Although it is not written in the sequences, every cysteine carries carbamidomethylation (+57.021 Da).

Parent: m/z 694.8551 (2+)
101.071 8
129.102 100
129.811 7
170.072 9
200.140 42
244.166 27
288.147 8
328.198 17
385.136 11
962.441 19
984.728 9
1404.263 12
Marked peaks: y2 +PK (244.166), y9 (962.441), b2 +AK (200.140), b3 +Q (328.198), y1-H2O (129.102), imm. Q (101.071)
Possible identities:
1) AKQVAEAMANMPK: 90%
Mods: none
Formula: C58H101N17O18S2
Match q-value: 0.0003
Protein match: Uncharacterized protein (CHLREDRAFT_94580, A0ABF7PHH5)
Location: 80-92
Protein's organism: Chlamydomonas reinhardtii
Stretches of unproven order: A1-K2, A5-M11, P12-K13

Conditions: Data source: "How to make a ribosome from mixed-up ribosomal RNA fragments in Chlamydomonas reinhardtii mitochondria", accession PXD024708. The sample originates from Chlamydomonas reinhardtii. Proteolysis: trypsin. Spectrometer: Q Exactive.